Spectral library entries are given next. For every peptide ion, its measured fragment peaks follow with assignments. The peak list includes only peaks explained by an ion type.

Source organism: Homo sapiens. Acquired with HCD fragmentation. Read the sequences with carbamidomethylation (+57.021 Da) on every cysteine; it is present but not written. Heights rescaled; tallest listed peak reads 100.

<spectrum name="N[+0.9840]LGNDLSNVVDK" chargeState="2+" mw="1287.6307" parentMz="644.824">
<mz>129.102 130.086 143.118 147.113 171.113 172.072 201.123 202.082 229.118 244.129 258.145 262.140 286.140 287.098 301.150 361.208 372.187 383.156 400.183 414.234 460.276 497.199 498.181 515.209 574.320 587.311 661.352 774.436 889.463 986.483 1003.508 1042.515 1043.503 1060.527 1173.614</mz>
<y>9 8 2 14 3 5 100 3 27 2 2 21 9 7 5 16 2 6 5 2 5 2 5 4 8 2 33 19 19 2 11 2 7 48 2</y>
<ann>"y1-H2O" "y1-NH3" "int LG-CO" "y1" "int LG" "int GN" "a2" "int SN" "b2" "y2-H2O" "a3" "y2" "b3" "int GND" "int SNV" "y3" "a4" "b4-NH3" "b4" "int LSNV" "y4" "b5-H2O" "b5-NH3" "b5" "y5" "y11²⁺" "y6" "y7" "y8" "y9-NH3" "y9" "y10-H2O" "y10-NH3" "y10" "y11"</ann>
</spectrum>
Reliability: 99%